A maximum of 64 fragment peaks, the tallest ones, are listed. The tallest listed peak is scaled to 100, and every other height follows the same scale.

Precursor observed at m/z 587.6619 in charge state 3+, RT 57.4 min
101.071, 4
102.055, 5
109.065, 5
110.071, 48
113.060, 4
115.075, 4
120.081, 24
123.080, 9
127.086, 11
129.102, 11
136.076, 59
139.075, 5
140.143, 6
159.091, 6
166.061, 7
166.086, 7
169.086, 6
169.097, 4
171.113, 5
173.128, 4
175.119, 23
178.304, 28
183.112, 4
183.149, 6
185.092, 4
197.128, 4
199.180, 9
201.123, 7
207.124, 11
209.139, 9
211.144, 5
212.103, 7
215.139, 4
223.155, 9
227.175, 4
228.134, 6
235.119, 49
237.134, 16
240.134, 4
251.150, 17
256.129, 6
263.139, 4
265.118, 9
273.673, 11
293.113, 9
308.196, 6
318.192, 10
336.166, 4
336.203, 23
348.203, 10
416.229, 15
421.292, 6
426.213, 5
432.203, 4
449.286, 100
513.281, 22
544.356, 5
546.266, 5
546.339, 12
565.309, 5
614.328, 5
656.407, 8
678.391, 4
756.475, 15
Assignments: {"166.086": "y1", "416.229": "y3", "513.281": "y4", "614.328": "y5", "237.134": "b2", "336.203": "b3", "449.286": "b4", "546.339": "b5", "273.673": "b5++", "756.475": "b7", "318.192": "b3-H2O", "209.139": "a2", "421.292": "a4", "173.128": "internal VT-CO", "183.112": "internal VT-H2O", "183.149": "internal LP-CO", "201.123": "internal VT", "207.124": "internal PH-CO", "211.144": "internal LP", "223.155": "internal HL-CO", "235.119": "internal PH", "251.150": "internal HL", "265.118": "internal YE-CO", "293.113": "internal YE", "308.196": "internal LPP", "336.166": "internal TPH", "348.203": "internal PHL", "102.055": "immonium E", "110.071": "immonium H", "120.081": "immonium F", "136.076": "immonium Y"}
Matches: {"HVVLPPLYEVTPHLF": "99%"}
Chemical formula: C87H129N19O20 | Calculated monoisotopic mass: 1759.9661 Da | Precursor mass error: -1.3 ppm | Intensity explained: 71% | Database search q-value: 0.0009 | Precursor neutral mass: 1759.964 Da

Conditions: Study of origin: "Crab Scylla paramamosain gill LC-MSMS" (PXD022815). The biological material was derived from Scylla paramamosain. enzyme=trypsin. For these measurements the instrument was Orbitrap Fusion Lumos and fragmentation was done by HCD.